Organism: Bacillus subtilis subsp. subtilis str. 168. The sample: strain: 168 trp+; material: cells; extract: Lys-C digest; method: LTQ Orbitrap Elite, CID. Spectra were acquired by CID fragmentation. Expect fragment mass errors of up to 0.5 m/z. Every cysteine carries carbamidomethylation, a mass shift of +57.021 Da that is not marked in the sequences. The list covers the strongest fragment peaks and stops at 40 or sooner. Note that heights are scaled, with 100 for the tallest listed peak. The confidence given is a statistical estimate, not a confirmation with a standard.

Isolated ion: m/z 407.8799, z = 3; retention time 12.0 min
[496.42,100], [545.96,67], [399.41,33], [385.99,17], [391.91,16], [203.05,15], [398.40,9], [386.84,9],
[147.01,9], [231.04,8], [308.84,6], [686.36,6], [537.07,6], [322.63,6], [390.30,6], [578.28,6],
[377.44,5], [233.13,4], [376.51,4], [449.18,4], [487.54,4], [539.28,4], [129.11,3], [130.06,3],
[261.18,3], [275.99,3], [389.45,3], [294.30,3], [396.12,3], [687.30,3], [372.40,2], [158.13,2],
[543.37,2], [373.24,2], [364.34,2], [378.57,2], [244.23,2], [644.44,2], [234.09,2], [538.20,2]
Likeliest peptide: MVSRAVESSQK
Chance of being right: 0.99
Modifications: none; Formula: C49H88N16O18S; Calculated mass: 1220.6183 Da; Share of listed intensity explained: 56%; Bond coverage: 5 of 10
Ion assignments: 496.42 (y9^2+), 545.96 (y10^2+), 203.05 (a2), 147.01 (y1), 231.04 (b2), 322.63 (b6^2+), 578.28 (y5), 449.18 (y4), 644.44 (b6)